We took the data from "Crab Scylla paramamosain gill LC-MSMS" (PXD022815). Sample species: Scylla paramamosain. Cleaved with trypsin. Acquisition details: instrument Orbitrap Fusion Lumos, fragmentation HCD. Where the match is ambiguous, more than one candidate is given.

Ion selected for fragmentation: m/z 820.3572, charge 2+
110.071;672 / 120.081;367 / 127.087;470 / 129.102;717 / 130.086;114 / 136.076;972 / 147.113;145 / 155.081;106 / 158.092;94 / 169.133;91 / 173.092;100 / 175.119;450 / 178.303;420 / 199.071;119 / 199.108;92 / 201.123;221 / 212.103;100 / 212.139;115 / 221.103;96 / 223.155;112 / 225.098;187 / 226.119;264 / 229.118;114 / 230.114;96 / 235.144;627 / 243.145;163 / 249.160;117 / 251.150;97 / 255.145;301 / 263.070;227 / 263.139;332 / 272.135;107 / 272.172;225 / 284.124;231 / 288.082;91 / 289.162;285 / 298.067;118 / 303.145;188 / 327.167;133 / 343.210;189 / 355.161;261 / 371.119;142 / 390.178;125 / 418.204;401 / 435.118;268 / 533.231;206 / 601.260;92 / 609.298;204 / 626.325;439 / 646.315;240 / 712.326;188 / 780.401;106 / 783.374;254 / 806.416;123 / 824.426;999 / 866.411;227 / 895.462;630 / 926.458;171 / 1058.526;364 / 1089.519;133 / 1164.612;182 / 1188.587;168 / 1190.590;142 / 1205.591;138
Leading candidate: M[Oxidation]DGDFYAPTPGEAPR [very strong, 99%]
Modified residues: oxidation on M1 | Chemical formula: C71H102N18O25S | Calculated monoisotopic mass: 1638.6984 Da | Mass error: +0.9 ppm | Intensity explained: 43% | Backbone bonds with an ion: 9 of 14 | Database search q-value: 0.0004 | Source protein: Titin-like (O3P69_009309, A0AAW0TA07) | Location: 1668-1682 | Residues whose order the peaks leave open: M1-D2, G3-D4, P8-T9, P10-E12
Fragment matches: y(8) (824.43) | immonium Y (136.08) | y(9) (895.46) | y(1) (175.12) | y(6) (626.33) | immonium F (120.08) | y(10) (1058.53) | y(2)-NH3 (255.15) | b(4) (435.12) | internal PGEA (355.16) | internal PGE (284.12) | b(2) (263.07) | y(2) (272.17) | y(6)-NH3 (609.30) | y(3) (343.21) | b(4)-CH4SO (371.12) | y(11) (1205.59) | y(8)-H2O (806.42) | b(2)-CH4SO (199.07) | y(1)-NH3 (158.09) | internal DGD (288.08)